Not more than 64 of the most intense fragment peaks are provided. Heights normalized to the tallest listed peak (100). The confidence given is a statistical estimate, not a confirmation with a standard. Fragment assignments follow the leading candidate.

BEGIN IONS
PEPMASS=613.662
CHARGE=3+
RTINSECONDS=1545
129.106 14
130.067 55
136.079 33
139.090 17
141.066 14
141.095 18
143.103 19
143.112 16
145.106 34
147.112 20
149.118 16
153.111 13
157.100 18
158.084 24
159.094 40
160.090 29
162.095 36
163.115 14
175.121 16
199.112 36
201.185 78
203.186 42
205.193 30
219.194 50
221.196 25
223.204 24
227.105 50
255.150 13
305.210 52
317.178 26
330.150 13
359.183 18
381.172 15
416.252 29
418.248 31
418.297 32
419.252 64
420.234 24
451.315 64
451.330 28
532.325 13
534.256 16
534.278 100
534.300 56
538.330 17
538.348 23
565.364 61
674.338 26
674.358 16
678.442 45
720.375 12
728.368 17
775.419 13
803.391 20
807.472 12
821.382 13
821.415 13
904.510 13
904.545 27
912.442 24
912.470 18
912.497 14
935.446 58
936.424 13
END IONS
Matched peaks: Imm-W = 159.094, intact tag = 305.210, b1 = 419.252, y1 = 451.315, b2 = 534.278, y2 = 565.364, y3 = 678.442, b3 = 720.375, b4-H2O = 803.391, y4 = 807.472, b4 = 821.415, y5 = 904.545, b5 = 935.446
Sequences that fit:
1) (+304.21)-NDWTNPEINK(+304.21) (prob. 99%)
Mods: an iTRAQ 8-plex tag on the N-terminus and an iTRAQ 8-plex tag on K10
Explained intensity: 31%
Backbone bonds with an ion: 9 of 9
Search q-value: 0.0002
Organism: Felis catus

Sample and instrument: Sample: Felis catus. Recorded for this sample: time: 7 days post-infection. Proteolytic enzyme: trypsin. Data were collected on TripleTOF 5600.